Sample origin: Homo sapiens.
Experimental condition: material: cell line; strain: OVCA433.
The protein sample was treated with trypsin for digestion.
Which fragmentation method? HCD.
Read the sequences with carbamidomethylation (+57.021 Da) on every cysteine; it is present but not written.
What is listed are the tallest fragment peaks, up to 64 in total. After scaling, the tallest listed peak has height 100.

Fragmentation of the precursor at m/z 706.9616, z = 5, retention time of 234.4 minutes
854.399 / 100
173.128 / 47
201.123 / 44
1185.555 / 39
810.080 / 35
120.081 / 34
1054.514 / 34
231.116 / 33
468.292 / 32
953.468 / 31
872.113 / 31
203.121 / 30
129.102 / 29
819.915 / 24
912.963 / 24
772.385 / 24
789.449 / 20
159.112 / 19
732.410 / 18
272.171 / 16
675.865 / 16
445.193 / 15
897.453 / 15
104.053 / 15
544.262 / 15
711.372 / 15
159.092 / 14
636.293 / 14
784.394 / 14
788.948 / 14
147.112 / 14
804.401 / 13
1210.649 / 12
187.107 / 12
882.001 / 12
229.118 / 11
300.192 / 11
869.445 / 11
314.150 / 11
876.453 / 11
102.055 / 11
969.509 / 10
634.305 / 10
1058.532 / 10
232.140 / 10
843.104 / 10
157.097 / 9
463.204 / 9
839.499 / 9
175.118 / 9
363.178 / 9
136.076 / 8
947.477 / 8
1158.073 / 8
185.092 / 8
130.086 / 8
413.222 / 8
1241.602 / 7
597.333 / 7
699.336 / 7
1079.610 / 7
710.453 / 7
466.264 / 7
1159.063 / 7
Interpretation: SLVEASSSGVSVLSLCEKGDAMIMEETGKIFKK
P(correct): 90%
Also possible: none in contention
PTMs: only the fixed ones; Monoisotopic mass: 3529.7718 Da; Bond coverage: 9 of 32; From protein: Proliferation-associated protein 2G4 (PA2G4, Q9UQ80)
Peaks accounted for:
854.399 / 100 ?
173.128 / 47 a2
201.123 / 44 b2
1185.555 / 39 ?
810.080 / 35 y21^3+
120.081 / 34 immonium F
1054.514 / 34 ?
231.116 / 33 ?
468.292 / 32 ?
953.468 / 31 ?
872.113 / 31 y23^3+
203.121 / 30 ?
129.102 / 29 y1-H2O
819.915 / 24 ?
912.963 / 24 ?
772.385 / 24 y20^3+
789.449 / 20 ?
159.112 / 19 ?
732.410 / 18 ?
272.171 / 16 ?
675.865 / 16 ?
445.193 / 15 ?
897.453 / 15 ?
104.053 / 15 immonium M
544.262 / 15 ?
711.372 / 15 ?
159.092 / 14 ?
636.293 / 14 ?
784.394 / 14 ?
788.948 / 14 ?
147.112 / 14 y1
804.401 / 13 ?
1210.649 / 12 y10
187.107 / 12 ?
882.001 / 12 ?
229.118 / 11 ?
300.192 / 11 b3
869.445 / 11 ?
314.150 / 11 ?
876.453 / 11 ?
102.055 / 11 immonium E
969.509 / 10 ?
634.305 / 10 ?
1058.532 / 10 ?
232.140 / 10 ?
843.104 / 10 y22^3+
157.097 / 9 ?
463.204 / 9 ?
839.499 / 9 ?
175.118 / 9 ?
363.178 / 9 ?
136.076 / 8 ?
947.477 / 8 ?
1158.073 / 8 y20^2+
185.092 / 8 ?
130.086 / 8 y1-NH3
413.222 / 8 ?
1241.602 / 7 ?
597.333 / 7 ?
699.336 / 7 ?
1079.610 / 7 y9
710.453 / 7 ?
466.264 / 7 ?
1159.063 / 7 ?